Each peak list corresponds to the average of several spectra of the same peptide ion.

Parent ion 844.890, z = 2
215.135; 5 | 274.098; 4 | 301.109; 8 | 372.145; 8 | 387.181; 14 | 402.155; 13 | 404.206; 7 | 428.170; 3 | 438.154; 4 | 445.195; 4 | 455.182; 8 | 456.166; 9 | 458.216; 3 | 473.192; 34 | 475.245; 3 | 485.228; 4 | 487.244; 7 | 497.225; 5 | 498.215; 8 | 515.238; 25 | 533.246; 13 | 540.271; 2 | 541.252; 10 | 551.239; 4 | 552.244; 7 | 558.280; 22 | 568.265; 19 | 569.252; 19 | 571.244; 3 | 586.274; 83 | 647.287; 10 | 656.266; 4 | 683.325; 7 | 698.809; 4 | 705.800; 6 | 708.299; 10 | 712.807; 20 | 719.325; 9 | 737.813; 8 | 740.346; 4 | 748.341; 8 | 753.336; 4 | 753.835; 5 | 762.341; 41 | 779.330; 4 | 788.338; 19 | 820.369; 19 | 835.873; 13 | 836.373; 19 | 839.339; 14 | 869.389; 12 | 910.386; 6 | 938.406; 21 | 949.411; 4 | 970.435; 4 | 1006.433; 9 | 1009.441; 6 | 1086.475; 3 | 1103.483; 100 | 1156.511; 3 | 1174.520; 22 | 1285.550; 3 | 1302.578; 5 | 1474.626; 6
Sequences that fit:
  ITGDQAPGETWHMVF (confidence 99%)
Formula: C76H109N19O23S
Monoisotopic mass: 1687.7664 Da
Matched intensity: 80%
Backbone bonds with an ion: 13 of 14
Order taken from the database: G3-D4
What each peak is: 533.246 = y4; 719.325 = y5; 820.369 = y6; 949.411 = y7; 1006.433 = y8; 1103.483 = y9; 552.244 = y9^2; 1174.520 = y10; 1302.578 = y11; 1474.626 = y13; 737.813 = y13^2; 788.338 = y14^2; 215.135 = b2; 387.181 = b4; 515.238 = b5; 586.274 = b6; 683.325 = b7; 740.346 = b8; 869.389 = b9; 970.435 = b10; 1156.511 = b11; 647.287 = b12^2; 712.807 = b13^2; 762.341 = b14^2; 1285.550 = y11-NH3; 779.330 = y14-H2O^2; 497.225 = b5-H2O; 498.215 = b5-NH3; 568.265 = b6-H2O; 569.252 = b6-NH3; 753.336 = b14-H2O^2; 753.835 = b14-NH3^2; 487.244 = a5; 558.280 = a6; 835.873 = p-H2O^2; 836.373 = p-NH3^2; 274.098 = internal TGD; 301.109 = internal GDQ; 372.145 = internal GDQA; 402.155 = internal TGDQ; 455.182 = internal WHM; 571.244 = internal PGETW; 708.299 = internal PGETWH

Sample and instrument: The biological source of the sample is Zea mays. These are CID spectra.